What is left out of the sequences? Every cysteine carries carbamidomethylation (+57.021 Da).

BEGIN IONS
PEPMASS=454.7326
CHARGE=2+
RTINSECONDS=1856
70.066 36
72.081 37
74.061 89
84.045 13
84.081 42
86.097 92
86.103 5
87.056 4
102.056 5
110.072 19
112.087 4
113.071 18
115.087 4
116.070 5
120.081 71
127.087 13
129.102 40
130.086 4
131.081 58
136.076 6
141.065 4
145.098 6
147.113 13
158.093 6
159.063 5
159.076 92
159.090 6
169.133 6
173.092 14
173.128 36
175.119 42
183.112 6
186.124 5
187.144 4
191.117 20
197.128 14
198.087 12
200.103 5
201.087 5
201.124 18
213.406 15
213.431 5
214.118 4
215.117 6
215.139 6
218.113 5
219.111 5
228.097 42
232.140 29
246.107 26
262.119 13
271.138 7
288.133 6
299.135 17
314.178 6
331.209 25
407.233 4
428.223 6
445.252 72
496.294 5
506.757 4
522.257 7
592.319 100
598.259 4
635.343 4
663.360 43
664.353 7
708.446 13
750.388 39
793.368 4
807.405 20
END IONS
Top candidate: TGSAFNVGR (confidence 0.99)
Monoisotopic mass: 907.4512 Da
Explained intensity: 62%
Cleavages seen: 8 of 8
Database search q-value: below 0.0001
From protein: Uncharacterized protein (DPMN_113373, A0A9D4KHE4)
Protein positions: 102-110
Organism: Dreissena polymorpha
Residues the ladder does not order: none
Assigned peaks:
y1	175.119
y2	232.140
y3	331.209
y4	445.252
y5	592.319
y6	663.360
y7	750.388
y8	807.405
b2	159.076
b3	246.107
y1-NH3	158.093
y2-NH3	215.117
y4-NH3	428.223
b2-H2O	141.065
b3-H2O	228.097
b4-H2O	299.135
a1	74.061
a2	131.081
a3	218.113
internal NV-CO	186.124
internal AF-CO	191.117
internal NV	214.118
internal AF	219.111
internal FN	262.119
internal NVG	271.138
Imm-V	72.081
Imm-N	87.056
Imm-R-NH3	112.087
Imm-F	120.081

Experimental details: The sample derives from Dreissena polymorpha. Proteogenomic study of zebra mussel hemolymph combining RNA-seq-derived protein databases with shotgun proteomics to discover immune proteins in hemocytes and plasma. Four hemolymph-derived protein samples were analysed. Proteolysis was carried out with trypsin. Run on Q Exactive.